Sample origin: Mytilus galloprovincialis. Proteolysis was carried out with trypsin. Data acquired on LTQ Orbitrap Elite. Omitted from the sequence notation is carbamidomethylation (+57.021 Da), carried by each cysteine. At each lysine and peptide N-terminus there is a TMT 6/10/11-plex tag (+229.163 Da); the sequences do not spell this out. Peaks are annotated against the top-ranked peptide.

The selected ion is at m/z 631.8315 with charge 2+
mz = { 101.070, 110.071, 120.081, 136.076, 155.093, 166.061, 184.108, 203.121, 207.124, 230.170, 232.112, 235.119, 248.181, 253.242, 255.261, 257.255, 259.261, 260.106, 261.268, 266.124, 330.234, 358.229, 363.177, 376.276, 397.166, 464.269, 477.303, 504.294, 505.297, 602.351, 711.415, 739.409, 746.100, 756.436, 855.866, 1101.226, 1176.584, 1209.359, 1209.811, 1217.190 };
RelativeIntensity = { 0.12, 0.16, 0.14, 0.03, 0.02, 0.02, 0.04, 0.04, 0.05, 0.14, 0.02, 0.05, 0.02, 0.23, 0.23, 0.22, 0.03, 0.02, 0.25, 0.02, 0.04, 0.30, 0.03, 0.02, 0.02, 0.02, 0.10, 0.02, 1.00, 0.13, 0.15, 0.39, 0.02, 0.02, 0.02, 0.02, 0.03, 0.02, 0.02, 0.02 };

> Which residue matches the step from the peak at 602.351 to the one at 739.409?
Gap of 137.058 observed, consistent with residue mass 137.059 for histidine (H).

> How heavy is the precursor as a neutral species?
With 1.00728 as the proton mass, (m/z − 1.00728) × 2 = 1261.648 Da.

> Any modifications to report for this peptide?
The answer is no.

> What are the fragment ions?
  101.070 imm Q
  110.071 imm H
  120.081 imm F
  207.124 internal PH-CO
  230.170 whole tag
  232.112 internal QM-CO
  235.119 internal PH
  260.106 internal QM
  266.124 internal HQ
  330.234 a1
  358.229 b1
  363.177 internal PHQ
  397.166 internal HQM
  477.303 a2
  505.297 b2
  602.351 b3
  711.415 a4
  739.409 b4

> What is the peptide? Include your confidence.
QFPHQMVF
Assignment confidence: 0.85
Close rivals: -